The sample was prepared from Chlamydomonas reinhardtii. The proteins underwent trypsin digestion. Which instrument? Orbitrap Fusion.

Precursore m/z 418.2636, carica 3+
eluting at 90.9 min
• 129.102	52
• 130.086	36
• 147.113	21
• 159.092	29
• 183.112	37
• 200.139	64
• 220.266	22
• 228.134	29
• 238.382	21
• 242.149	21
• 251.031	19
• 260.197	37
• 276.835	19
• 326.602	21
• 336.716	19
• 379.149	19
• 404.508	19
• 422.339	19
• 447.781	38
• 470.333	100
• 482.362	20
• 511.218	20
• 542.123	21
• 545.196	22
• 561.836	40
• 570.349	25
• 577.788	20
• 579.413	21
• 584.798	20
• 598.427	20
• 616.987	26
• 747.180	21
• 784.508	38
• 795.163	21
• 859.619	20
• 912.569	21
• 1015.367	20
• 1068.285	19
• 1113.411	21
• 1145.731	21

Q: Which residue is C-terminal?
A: Lysine (K).

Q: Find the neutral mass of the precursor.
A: Computed: 1251.769 Da. Method: (m/z − 1.00728) × 3.

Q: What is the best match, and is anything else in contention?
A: LNLQWKPILK
Assignment confidence: 0.99

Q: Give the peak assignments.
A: 129.102 y1-H2O, 130.086 y1-NH3, 147.113 y1, 159.092 immonium W, 200.139 a2, 228.134 b2, 242.149 internal-LQ, 260.197 y2, 470.333 y4, 561.836 y9-NH3²⁺, 570.349 y9²⁺, 598.427 y5, 784.508 y6, 912.569 y7

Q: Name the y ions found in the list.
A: y1, y2, y4, y5, y6, y7 and y9.